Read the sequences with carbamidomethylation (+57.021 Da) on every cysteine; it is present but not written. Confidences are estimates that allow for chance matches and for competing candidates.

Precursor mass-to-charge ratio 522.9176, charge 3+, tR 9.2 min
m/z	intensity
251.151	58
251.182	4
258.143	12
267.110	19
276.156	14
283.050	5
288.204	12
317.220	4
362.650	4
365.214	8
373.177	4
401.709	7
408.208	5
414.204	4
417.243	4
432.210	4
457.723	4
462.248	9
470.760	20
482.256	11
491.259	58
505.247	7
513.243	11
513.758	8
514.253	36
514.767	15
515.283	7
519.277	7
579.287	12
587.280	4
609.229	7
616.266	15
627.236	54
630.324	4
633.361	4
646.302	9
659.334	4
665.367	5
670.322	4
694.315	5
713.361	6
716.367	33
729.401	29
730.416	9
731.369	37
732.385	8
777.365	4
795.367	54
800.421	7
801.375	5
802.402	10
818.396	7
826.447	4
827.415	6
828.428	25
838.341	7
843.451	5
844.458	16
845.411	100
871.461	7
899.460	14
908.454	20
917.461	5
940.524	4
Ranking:
* HETSGDPNPIKDEK (90%)
Formula: C65H103N19O26
Theoretical neutral mass: 1565.7322 Da
Precursor mass error: -0.8 ppm
Explained intensity: 24%
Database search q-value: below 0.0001
Residues whose order the peaks leave open: H1-E2, T3-D6, P9-I10, K11-D12, E13-K14
Explained peaks: y2-H2O at 258.143; b2 at 267.110; y2 at 276.156; b7++ at 362.650; y6++ at 365.214; y3-H2O at 373.177; y8-NH3++ at 462.248; y8++ at 470.760; y4 at 519.277; b6-H2O at 609.229; b6 at 627.236; b12++ at 646.302; int PNPIKD at 665.367; y6 at 729.401; b8 at 838.341; y7 at 843.451; y8 at 940.524

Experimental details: The sample under study is from Myxococcus xanthus. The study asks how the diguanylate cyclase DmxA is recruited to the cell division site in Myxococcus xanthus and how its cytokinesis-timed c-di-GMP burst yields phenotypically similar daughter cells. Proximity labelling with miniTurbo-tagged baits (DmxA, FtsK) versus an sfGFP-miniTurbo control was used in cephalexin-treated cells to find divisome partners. enzyme=trypsin. Fragmentation was carried out by HCD, with Orbitrap Exploris 480 as the instrument.